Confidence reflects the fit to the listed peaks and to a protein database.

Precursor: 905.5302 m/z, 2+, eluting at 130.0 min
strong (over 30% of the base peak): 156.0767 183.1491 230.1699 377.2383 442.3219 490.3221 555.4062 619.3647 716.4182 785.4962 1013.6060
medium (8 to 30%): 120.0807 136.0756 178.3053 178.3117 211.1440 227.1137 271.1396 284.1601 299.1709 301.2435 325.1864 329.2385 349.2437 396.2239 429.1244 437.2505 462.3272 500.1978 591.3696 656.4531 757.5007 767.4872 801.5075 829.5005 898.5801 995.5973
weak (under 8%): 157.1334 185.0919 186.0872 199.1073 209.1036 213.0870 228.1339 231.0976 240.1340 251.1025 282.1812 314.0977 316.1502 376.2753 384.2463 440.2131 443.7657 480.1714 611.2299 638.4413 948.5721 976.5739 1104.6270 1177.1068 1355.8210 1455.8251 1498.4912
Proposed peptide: [TMT6plex]-VIITEIDPINALQAA
Certainty: very high
Modified residues: a TMT 6/10/11-plex tag on the N-terminus; Mass error: +0.4 ppm; Intensity explained: 39%; Bond coverage: 7 of 14; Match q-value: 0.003; Precursor neutral mass: 1809.046 Da
Fragment annotation:
230.1699	intact tag
271.1396	y3-H2O
299.1709	int. INA
301.2435	a1
325.1864	int. PIN
329.2385	b1
396.2239	int. PINA
440.2131	int. DPIN
442.3219	b2
555.4062	b3
638.4413	b4-H2O
656.4531	b4
757.5007	a5
767.4872	b5-H2O
785.4962	b5
898.5801	b6
995.5973	b7-H2O
1013.6060	b7

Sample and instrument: Material from Mus musculus was analysed. Conditions of this sample: material: jejunal tissue. Proteins were proteolysed with trypsin. Acquisition: HCD on Orbitrap Fusion Lumos.